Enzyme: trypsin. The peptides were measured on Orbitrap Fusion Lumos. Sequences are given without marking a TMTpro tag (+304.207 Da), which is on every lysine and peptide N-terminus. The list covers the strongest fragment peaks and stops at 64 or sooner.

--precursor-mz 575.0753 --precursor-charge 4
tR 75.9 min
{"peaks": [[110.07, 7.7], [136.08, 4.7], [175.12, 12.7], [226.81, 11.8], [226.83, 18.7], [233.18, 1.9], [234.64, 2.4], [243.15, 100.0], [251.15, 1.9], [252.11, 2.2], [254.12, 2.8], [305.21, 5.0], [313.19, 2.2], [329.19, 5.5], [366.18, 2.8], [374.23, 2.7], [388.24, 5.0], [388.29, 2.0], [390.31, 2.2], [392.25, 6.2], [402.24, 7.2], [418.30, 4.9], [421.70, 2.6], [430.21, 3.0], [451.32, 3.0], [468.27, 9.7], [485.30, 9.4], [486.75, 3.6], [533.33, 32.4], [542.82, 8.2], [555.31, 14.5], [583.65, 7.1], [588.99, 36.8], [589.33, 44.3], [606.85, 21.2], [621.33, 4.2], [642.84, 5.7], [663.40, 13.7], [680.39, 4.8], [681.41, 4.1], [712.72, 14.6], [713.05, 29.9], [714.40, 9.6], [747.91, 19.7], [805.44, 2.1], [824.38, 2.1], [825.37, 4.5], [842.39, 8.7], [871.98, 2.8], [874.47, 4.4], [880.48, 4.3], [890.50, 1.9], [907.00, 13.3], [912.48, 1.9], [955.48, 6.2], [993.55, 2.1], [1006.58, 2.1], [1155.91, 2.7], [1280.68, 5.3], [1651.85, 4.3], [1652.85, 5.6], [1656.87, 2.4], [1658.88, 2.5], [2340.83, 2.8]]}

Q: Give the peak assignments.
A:
- 175.12: y1+
- 485.30: y4+
- 243.15: y4++
- 430.21: y7++
- 486.75: y8++
- 642.84: y11++
- 747.91: y13++
- 588.99: y15+++
- 418.30: b1+
- 533.33: b2+
- 402.24: b4++
- 542.82: b7++
- 606.85: b8++
- 663.40: b9++
- 907.00: b13++
- 468.27: y4-NH3+
- 234.64: y4-NH3++
- 842.39: y7-NH3+
- 421.70: y7-NH3++
- 955.48: y8-NH3+
- 874.47: y15-NH3++
- 390.31: a1+
- 313.19: int(LAQ)
- 305.21: tag ion
- 589.33: y15+++ isotope

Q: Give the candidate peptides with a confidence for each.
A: LDNRPLAQLLQMDGPRR, 99%

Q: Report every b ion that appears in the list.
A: b1, b2, b4, b7, b8, b9 and b13.

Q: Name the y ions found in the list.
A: y1, y4, y7, y8, y11, y13 and y15.